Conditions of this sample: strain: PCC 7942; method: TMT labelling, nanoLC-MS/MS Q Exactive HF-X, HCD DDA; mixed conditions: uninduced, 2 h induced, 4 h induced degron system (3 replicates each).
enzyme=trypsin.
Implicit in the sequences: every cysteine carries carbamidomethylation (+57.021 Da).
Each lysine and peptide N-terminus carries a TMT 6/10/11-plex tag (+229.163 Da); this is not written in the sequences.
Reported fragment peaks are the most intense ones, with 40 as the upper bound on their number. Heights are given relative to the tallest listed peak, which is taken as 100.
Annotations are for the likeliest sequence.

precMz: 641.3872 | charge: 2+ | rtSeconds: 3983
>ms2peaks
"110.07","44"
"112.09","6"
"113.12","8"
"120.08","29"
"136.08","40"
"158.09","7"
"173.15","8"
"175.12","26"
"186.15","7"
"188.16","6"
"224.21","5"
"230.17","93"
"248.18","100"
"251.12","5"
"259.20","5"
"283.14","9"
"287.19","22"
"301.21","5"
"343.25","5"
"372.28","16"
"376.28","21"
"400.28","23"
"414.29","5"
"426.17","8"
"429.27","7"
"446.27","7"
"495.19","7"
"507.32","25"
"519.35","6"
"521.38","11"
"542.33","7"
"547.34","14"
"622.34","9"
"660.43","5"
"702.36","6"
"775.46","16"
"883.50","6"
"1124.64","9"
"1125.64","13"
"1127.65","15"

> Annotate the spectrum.
mz,ion
376.28,y1 +K
507.32,y2 +M
622.34,y3 +D
287.19,b1 +G
400.28,b2 +I
547.34,b3 +F
660.43,b4 +I
775.46,b5 +D
259.20,a1
372.28,a2
519.35,a3
120.08,immonium F
230.17,cleaved tag

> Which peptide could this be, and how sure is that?
GIFIDMK, probability 99%

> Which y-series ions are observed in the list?
y1, y2 and y3.

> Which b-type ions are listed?
b1, b2, b3, b4 and b5.

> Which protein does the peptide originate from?
Elongation factor 4 (lepA, Q31R08), residues 432 to 438 (shared; other genes: 1).

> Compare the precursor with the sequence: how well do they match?
Expected m/z 641.3857; deviation +2.4 ppm.